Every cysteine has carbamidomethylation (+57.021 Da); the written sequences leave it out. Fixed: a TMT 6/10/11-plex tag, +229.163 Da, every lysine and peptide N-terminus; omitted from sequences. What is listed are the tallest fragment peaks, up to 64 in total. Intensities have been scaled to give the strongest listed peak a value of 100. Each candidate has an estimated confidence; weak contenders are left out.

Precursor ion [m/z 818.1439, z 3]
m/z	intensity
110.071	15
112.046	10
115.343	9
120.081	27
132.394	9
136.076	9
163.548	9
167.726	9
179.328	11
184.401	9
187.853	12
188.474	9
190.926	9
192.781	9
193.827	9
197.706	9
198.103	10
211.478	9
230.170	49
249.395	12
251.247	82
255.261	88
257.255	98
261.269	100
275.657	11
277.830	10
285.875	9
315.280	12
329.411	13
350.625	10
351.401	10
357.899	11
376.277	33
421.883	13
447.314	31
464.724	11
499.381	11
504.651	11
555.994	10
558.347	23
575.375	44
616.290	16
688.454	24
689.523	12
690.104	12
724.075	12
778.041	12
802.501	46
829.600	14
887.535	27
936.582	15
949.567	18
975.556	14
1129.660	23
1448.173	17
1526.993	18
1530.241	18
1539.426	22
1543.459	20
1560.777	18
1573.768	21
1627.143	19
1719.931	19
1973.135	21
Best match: EKGNIEVQFFNIQAK (near certain, 99%)
Molecular formula: C104[13C]12H185N24[15N]3O30 | Calculated monoisotopic mass: 2451.4094 Da | Error: +0.2 ppm | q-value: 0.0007 | From protein: Spectrin beta (MGAL_10B018928, A0A8B6F9T9) | Location: 375-389 | Organism: Mytilus galloprovincialis | Measured neutral mass: 2451.410 Da | Order not shown by the fragments: E1-N4, I5-E6, V7-F9
Annotation:
110.071	15	?
112.046	10	?
115.343	9	?
120.081	27	immonium F
132.394	9	?
136.076	9	?
163.548	9	?
167.726	9	?
179.328	11	?
184.401	9	?
187.853	12	?
188.474	9	?
190.926	9	?
192.781	9	?
193.827	9	?
197.706	9	?
198.103	10	?
211.478	9	?
230.170	49	whole tag
249.395	12	?
251.247	82	?
255.261	88	?
257.255	98	?
261.269	100	?
275.657	11	?
277.830	10	?
285.875	9	?
315.280	12	?
329.411	13	?
350.625	10	?
351.401	10	?
357.899	11	?
376.277	33	y1+
421.883	13	?
447.314	31	y2+
464.724	11	?
499.381	11	?
504.651	11	?
555.994	10	?
558.347	23	y3-NH3+
575.375	44	y3+
616.290	16	?
688.454	24	y4+
689.523	12	?
690.104	12	?
724.075	12	?
778.041	12	?
802.501	46	y5+
829.600	14	?
887.535	27	b4+
936.582	15	?
949.567	18	y6+
975.556	14	?
1129.660	23	b6+
1448.173	17	?
1526.993	18	?
1530.241	18	?
1539.426	22	?
1543.459	20	?
1560.777	18	?
1573.768	21	?
1627.143	19	?
1719.931	19	y13-NH3+
1973.135	21	?

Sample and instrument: Biological source: Mytilus galloprovincialis. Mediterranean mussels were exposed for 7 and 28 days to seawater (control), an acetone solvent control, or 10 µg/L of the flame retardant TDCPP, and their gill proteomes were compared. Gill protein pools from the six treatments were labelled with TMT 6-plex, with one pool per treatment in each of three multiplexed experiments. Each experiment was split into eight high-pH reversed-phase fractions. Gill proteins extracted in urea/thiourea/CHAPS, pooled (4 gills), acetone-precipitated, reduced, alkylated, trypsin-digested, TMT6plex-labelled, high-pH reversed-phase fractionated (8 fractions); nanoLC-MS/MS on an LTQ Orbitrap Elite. Experimental condition: run type: fraction series; material: gills; mixed conditions: control, solvent control (acetone) and TDCPP 10 µg/L at 7 and 28 days; extract: high pH reversed-phase peptide fraction; fraction: fraction 7. Proteolysis: trypsin. Instrument = LTQ Orbitrap Elite.